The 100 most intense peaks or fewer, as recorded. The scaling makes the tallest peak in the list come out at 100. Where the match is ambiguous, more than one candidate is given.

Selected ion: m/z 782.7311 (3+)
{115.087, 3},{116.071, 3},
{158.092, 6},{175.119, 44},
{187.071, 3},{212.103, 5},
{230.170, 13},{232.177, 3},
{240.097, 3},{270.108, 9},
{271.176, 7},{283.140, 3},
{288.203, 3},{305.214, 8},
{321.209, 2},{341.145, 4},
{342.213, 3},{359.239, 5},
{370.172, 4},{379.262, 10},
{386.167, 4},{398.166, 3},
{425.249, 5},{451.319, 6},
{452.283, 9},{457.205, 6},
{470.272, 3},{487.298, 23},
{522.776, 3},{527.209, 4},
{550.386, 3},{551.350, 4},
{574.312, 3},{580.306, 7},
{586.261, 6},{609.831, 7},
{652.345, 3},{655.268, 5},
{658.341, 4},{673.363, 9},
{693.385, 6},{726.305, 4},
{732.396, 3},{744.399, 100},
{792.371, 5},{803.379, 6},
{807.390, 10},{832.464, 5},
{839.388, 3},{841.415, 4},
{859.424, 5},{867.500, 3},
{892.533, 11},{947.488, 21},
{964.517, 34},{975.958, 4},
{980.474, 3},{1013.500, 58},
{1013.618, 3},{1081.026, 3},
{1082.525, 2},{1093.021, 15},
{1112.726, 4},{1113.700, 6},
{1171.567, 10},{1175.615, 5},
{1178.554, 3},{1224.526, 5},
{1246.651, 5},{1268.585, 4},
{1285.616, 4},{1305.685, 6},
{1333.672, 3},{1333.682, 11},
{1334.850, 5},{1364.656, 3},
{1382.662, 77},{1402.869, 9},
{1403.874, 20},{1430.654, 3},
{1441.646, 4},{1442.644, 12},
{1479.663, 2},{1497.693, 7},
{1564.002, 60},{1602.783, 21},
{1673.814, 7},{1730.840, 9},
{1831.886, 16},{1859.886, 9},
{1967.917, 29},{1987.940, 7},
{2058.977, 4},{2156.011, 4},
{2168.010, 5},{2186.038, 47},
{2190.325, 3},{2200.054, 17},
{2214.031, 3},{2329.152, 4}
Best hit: [TMTpro]-GW[Dioxidation]LRDPNASPGDAGEQAIR [probable]
Modifications: a TMTpro tag on the N-terminus and dioxidation on W2 | Matched intensity: 63% | Cleavages seen: 16 of 18 | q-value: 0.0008 | Organism: Mus musculus | Precursor neutral mass: 2345.171 Da
Matched peaks: y1-NH3 = 158.092, y1 = 175.119, internal DA = 187.071, internal PN = 212.103, internal PGD = 270.108, y2-NH3 = 271.176, internal PNA = 283.140, y2 = 288.203, cleaved tag = 305.214, internal PGDA = 341.145, y3-NH3 = 342.213, y3 = 359.239, internal PNAS = 370.172, internal AGEQ = 386.167, internal DPNA = 398.166, b4++ = 425.249, y4-NH3 = 470.272, y4 = 487.298, b6-NH3++ = 522.776, internal PGDAGE = 527.209, b2 = 580.306, b9-H2O++ = 658.341, y6 = 673.363, b3 = 693.385, y7 = 744.399, b4-NH3 = 832.464, y8-H2O = 841.415, y8 = 859.424, b5-NH3 = 947.488, b5 = 964.517, y10 = 1013.500, y11-H2O = 1082.525, y12 = 1171.567, b7 = 1175.615, b8 = 1246.651, y13-NH3 = 1268.585, y13 = 1285.616, a9 = 1305.685, b9 = 1333.682, y14-H2O = 1364.656, y14 = 1382.662, y15 = 1497.693, b12 = 1602.783, b13 = 1673.814, b14 = 1730.840, a15 = 1831.886, b15 = 1859.886, y18-NH3 = 1967.917, b16 = 1987.940, b17 = 2058.977

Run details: The sample was prepared from Mus musculus. Experimental condition: strain: C57BL/6J; genotype: wild type; mixed in run: ages 6, 15, 24 and 30 months. The proteins were cleaved with trypsin. Recorded on Orbitrap Fusion Lumos.